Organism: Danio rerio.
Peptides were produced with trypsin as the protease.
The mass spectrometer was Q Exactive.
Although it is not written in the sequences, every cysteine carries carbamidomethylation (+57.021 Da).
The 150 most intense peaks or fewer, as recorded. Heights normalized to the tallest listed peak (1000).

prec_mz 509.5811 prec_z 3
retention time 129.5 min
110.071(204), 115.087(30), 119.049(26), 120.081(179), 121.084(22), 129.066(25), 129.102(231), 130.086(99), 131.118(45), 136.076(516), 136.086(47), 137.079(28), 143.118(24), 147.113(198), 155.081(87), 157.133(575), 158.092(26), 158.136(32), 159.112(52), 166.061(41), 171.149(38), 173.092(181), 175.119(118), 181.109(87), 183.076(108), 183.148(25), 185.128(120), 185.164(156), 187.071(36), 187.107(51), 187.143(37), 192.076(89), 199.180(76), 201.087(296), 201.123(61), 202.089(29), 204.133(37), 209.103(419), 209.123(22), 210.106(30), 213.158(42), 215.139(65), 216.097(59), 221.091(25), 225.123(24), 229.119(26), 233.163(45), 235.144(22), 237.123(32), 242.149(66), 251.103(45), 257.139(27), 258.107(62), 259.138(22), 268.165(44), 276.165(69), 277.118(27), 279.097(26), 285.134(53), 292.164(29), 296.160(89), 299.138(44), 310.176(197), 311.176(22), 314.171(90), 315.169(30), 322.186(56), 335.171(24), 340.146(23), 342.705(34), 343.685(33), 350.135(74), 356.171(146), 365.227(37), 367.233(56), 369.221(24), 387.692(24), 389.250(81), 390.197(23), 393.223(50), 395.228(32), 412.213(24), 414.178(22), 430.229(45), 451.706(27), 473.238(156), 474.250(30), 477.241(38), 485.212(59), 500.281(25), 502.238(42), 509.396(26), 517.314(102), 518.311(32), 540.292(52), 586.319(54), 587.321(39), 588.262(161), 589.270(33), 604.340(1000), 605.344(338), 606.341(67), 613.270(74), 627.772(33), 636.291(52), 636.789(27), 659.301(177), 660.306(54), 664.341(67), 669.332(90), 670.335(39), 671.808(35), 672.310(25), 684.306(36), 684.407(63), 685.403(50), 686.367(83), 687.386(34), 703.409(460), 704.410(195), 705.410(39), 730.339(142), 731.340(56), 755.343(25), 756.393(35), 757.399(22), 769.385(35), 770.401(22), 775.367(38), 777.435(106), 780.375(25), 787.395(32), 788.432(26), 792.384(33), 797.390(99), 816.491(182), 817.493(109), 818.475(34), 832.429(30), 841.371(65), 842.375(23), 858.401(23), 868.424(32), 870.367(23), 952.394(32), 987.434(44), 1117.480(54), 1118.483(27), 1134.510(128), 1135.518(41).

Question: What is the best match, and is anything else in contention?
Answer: AIAHFEQAADYYK [0.99]

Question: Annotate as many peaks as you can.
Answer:
110.071 immonium H
120.081 immonium F
121.084 immonium F M+1
129.102 y1-18
130.086 y1-17
136.076 immonium Y
137.079 immonium Y M+1
147.113 y1
157.133 a2
158.136 a2 M+1
185.128 b2
237.123 y3^2+
258.107 AAD internal
292.164 y2-18
310.176 y2
311.176 y2 M+1
322.186 IAH internal
335.171 b6^2+
350.135 ADY internal
356.171 AHF internal
365.227 a4
390.197 b7-18^2+
393.223 b4
414.178 HFE internal
473.238 y3
485.212 y8-18^2+
540.292 b5
588.262 y4
589.270 y4 M+1
627.772 y10-17^2+
636.291 y10^2+
636.789 y10^2+ M+1
659.301 y5
660.306 y5 M+1
669.332 b6
670.335 b6 M+1
671.808 y11^2+
672.310 y11^2+ M+1
730.339 y6
731.340 y6 M+1
780.375 b7-17
797.390 b7
841.371 y7-17
842.375 y7-17 M+1
858.401 y7
868.424 b8
987.434 y8
1117.480 y9-17
1118.483 y9-17 M+1
1134.510 y9
1135.518 y9 M+1
Probable second peptide in the scan: EALVSQLTR (2+, m/z 508.79): y1 175.119, b2 201.087, y2 276.165, b3 314.171, y3 389.250, y5 604.340, y6 703.409, y7 816.491